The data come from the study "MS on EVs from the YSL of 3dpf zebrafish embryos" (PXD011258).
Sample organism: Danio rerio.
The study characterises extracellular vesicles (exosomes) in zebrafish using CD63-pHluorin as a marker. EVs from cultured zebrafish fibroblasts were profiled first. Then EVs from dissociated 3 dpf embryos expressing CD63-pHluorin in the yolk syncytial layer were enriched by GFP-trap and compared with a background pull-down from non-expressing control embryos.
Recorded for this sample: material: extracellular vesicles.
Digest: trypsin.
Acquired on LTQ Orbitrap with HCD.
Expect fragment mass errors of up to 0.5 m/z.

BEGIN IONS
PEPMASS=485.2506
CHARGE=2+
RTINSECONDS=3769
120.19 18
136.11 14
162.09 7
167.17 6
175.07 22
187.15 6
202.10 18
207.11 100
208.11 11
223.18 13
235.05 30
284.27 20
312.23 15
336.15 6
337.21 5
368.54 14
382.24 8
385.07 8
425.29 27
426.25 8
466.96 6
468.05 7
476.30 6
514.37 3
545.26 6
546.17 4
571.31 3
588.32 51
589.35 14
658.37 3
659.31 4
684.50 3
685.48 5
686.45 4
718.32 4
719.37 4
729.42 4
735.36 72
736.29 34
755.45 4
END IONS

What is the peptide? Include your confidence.
SFFYLHR
Confidence in the match: confident
Not ruled out: -

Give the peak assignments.
m/z 120.19: F immonium
m/z 136.11: Y immonium
m/z 175.07: y1
m/z 207.11: a2
m/z 235.05: b2
m/z 312.23: y2
m/z 368.54: y5^2
m/z 382.24: b3
m/z 425.29: y3
m/z 426.25: y3 M+1
m/z 476.30: precursor-H2O^2
m/z 545.26: b4
m/z 571.31: y4-NH3
m/z 588.32: y4
m/z 589.35: y4 M+1
m/z 658.37: b5
m/z 718.32: y5-NH3
m/z 735.36: y5
m/z 736.29: y5 M+1

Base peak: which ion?
The peak at m/z 207.11 belongs to a2, i.e. the first 2 residues (SF), charge 1+, minus CO.

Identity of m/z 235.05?
Peak at m/z 235.05, assigned b2: the first 2 residues (SF), charge 1+.